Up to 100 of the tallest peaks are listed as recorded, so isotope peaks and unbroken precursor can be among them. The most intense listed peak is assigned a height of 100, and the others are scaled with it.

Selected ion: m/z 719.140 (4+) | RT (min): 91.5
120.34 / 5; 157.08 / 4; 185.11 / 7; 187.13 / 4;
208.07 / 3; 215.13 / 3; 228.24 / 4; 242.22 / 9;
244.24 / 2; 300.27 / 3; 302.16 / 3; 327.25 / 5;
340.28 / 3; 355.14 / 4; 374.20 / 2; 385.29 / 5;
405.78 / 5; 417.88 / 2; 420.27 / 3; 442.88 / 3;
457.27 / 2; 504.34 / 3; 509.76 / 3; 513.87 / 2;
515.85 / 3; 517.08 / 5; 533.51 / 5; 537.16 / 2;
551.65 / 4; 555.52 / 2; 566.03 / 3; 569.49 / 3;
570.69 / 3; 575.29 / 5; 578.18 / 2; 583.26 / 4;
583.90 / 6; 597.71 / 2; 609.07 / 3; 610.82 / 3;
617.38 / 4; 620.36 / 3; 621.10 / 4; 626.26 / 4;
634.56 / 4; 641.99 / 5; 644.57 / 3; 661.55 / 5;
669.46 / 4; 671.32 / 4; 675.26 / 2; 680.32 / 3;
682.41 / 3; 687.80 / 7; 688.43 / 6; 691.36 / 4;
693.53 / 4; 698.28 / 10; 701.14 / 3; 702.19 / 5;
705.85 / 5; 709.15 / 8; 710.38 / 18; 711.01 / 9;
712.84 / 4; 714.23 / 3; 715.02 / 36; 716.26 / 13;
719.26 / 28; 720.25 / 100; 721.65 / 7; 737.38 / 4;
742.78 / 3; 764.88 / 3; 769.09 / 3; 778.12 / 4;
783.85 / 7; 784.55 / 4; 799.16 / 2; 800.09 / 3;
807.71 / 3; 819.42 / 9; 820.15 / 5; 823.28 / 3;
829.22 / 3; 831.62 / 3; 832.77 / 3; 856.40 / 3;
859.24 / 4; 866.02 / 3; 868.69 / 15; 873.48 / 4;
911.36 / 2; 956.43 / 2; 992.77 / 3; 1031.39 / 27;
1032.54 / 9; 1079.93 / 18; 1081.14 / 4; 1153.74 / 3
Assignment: LAGILTFPPEVVAALDEHC(cam)AVERLPR
Assignment confidence: very likely
Competing matches: -
Modified residues: carbamidomethylation on C19
Chemical formula: C129H209N35O37S
Calculated mass: 2872.5269 Da
Observed mass: 2872.531 Da
Ion assignments: precursor-H2O++++ = 715.02; y18++ = 1031.39; y19++ = 1079.93; y15++ = 868.69; b3+ = 242.22; b2+ = 185.11; y13++ = 783.85; y3+ = 385.29; b4+ = 355.14

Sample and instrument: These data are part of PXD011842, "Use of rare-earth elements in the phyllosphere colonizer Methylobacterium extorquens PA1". Taxonomy: Methylorubrum extorquens PA1. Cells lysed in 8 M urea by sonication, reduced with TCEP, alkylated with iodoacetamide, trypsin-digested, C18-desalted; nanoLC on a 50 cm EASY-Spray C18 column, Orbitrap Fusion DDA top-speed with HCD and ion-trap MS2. Sample conditions: strain: PA1; material: bacterial cells; setting: in planta (Arabidopsis thaliana phyllosphere). Protease: trypsin. Measured on Orbitrap Fusion (HCD). MS2 resolution: low (0.5 m/z tolerance).